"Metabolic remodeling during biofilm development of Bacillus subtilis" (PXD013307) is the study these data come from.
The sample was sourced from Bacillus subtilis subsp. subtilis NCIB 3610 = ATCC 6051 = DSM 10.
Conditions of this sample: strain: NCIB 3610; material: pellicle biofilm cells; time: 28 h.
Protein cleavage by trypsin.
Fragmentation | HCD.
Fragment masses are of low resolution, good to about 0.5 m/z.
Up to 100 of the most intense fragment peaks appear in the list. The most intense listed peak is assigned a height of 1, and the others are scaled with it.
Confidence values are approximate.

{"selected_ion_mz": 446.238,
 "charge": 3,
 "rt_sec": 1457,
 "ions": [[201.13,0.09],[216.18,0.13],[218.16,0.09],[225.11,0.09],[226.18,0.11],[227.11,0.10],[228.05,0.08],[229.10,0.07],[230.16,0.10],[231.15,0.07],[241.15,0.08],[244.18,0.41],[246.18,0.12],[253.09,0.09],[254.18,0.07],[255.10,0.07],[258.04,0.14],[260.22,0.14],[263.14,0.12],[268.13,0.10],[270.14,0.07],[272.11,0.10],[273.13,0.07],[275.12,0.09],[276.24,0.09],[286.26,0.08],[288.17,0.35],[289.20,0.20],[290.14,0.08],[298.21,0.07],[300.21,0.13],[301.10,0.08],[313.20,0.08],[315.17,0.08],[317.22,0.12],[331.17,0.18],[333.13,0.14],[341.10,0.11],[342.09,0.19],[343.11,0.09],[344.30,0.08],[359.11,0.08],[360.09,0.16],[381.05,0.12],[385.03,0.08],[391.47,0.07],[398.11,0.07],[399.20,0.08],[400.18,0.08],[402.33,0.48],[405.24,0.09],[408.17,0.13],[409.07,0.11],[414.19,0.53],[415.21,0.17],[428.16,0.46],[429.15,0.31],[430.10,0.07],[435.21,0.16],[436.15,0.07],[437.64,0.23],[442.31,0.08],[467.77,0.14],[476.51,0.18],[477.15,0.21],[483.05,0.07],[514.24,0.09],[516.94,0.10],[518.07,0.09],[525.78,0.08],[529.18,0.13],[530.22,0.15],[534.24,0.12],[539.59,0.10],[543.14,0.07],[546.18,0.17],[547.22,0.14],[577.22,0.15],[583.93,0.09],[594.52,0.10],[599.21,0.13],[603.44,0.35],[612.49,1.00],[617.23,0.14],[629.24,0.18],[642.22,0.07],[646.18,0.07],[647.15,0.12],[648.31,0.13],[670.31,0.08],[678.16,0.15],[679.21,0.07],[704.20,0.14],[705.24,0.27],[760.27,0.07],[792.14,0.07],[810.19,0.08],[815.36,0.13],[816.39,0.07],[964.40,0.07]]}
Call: IGVDHHTYPGLK [99%]
Monoisotopic mass: 1335.6935 Da; Cleavages seen: 10 of 11; Stretches of unproven order: L11-K12
Annotated peaks:
- y11++, 612.49
- y4, 414.19
- y11-H2O++, 603.44
- y4 iso1, 415.21
- y5, 577.22
- y6, 678.16
- y2, 260.22
- y7, 815.36
- y7++, 408.17
- y9++, 534.24
- y3, 317.22
- y10++, 583.93
- b4, 385.03
- y7 iso1, 816.39
- b3, 270.14
- y6 iso1, 679.21
- b7, 760.27